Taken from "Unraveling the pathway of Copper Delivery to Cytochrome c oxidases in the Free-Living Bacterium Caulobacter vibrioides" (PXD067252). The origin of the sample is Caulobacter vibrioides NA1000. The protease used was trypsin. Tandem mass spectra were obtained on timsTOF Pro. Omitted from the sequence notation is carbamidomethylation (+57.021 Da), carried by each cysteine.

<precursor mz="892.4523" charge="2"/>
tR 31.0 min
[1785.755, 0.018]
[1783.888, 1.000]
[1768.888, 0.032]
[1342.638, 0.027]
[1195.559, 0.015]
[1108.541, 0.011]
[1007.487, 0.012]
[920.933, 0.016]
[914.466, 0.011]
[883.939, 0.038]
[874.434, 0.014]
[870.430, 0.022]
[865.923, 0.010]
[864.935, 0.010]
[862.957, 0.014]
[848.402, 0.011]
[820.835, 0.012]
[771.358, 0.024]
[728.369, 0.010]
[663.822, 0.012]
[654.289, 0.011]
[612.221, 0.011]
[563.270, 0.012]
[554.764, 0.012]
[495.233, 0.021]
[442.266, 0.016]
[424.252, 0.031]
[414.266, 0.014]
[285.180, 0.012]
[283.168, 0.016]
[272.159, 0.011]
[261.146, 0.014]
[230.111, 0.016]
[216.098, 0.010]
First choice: GATVLFSTHVMQHAER
Confidence: high, 99%
Other contenders: none
Monoisotopic mass: 1782.8835 Da
Mass error: +3.6 ppm
Bond coverage: 8 of 15
Measured neutral mass: 1782.890 Da
Stretches of unproven order: G1-T3, M11-R16
Interpreted peaks: y6 (771.358); y7 (870.430); y8 (1007.487); y9 (1108.541); y9++ (554.764); y10 (1195.559); y11 (1342.638); y12++ (728.369); b3 (230.111); b5 (442.266); b9 (914.466); y4-NH3 (495.233); b5-H2O (424.252); p-NH3++ (883.939); p (1783.888)